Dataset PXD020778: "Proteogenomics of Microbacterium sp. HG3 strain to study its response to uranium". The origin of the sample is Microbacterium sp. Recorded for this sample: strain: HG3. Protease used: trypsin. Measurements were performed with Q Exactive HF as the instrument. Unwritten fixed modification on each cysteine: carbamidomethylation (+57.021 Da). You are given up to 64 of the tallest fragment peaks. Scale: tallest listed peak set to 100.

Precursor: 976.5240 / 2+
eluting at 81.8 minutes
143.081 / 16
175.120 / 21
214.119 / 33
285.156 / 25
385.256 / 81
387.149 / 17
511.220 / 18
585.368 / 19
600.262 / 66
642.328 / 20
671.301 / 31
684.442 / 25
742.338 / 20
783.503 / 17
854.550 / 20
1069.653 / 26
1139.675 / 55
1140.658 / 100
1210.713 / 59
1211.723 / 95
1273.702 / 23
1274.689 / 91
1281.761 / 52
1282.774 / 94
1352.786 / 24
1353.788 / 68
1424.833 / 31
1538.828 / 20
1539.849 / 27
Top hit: AAAAEDAAAAADVAVVTVPLR (99%)
Modified residues: none
Chemical formula: C84H142N24O29
Monoisotopic mass: 1951.0375 Da
Mass error: -2.1 ppm
Explained intensity: 52%
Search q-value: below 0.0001
Precursor neutral mass: 1951.033 Da
Fragment matches: 385.256 [y3+], 600.262 [b7+], 1210.713 [y12+], 1139.675 [y11+], 1281.761 [y13+], 214.119 [b3+], 671.301 [b8+], 285.156 [b4+], 684.442 [y6+], 1352.786 [y14+], 175.120 [y1+], 742.338 [b9+], 854.550 [y8+], 1538.828 [y16+], 585.368 [y5+], 511.220 [b6-H2O+], 783.503 [y7+], 387.149 [AAED internal], 143.081 [b2+]